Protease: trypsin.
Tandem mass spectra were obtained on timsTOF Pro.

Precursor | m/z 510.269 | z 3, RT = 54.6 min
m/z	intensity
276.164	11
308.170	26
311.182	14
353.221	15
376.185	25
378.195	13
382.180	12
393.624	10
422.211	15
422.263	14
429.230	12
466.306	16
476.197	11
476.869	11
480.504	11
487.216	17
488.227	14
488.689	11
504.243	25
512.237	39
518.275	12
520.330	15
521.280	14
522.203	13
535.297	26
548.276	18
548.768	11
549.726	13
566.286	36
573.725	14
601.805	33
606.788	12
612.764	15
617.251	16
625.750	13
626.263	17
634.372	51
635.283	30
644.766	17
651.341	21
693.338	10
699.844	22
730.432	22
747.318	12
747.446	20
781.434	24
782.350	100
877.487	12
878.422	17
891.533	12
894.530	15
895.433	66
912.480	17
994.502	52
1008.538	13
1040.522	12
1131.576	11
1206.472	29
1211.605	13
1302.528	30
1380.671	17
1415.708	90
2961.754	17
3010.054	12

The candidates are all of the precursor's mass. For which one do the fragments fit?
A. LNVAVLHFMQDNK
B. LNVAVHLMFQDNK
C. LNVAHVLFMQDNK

It is C, LNVAHVLFMQDNK.

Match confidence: 99%
Assigned peaks: internal-VAH = 308.170, y3 = 376.185, y4-NH3 = 487.216, y4 = 504.243, b5-NH3 = 518.275, internal-FMQD = 522.203, b5 = 535.297, y9++ = 566.286, y10++ = 601.805, b6 = 634.372, y5 = 635.283, y11++ = 651.341, y12-NH3++ = 699.844, b7-NH3 = 730.432, b7 = 747.446, y6 = 782.350, b8-NH3 = 877.487, y7-NH3 = 878.422, b8 = 894.530, y7 = 895.433, y8 = 994.502, b9-NH3 = 1008.538, y9 = 1131.576, y12 = 1415.708